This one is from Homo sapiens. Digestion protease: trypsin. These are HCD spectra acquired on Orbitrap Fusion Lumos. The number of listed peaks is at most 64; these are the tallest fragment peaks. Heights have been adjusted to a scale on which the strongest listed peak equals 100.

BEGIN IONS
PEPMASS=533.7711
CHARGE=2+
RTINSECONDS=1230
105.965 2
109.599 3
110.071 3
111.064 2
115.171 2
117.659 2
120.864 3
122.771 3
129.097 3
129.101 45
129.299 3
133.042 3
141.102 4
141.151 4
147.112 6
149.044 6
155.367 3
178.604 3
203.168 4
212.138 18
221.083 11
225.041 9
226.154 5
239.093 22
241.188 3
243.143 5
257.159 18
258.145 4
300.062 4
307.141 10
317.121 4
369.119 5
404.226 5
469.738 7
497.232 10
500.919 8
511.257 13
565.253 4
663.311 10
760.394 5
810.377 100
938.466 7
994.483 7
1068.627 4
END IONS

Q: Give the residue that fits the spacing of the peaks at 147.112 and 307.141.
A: The gap comes to 160.029. The residue that fits is cysteine (C) with carbamidomethylation, residue mass 160.031.

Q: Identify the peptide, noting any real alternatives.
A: (cam)-AKFENLC(cam)K 0.85

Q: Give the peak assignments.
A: y1-H2O = 129.101, immonium C(cam) = 133.042, y1 = 147.112, b2 = 257.159, y2 = 307.141, b3 = 404.226, y7^2 = 469.738, y5 = 663.311, b6 = 760.394, y6 = 810.377, y7 = 938.466

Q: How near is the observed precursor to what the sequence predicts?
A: The m/z should be 533.7711 in theory, so the error is -0.1 ppm.

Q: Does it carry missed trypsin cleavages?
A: Uncut after K2; total 1.

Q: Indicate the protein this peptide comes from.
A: Heat shock protein HSP 90-beta (HSP90AB1, P08238), residues 558 to 565 (not unique: other genes encoding it, 1).

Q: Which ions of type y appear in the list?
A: y1, y2, y5, y6 and y7.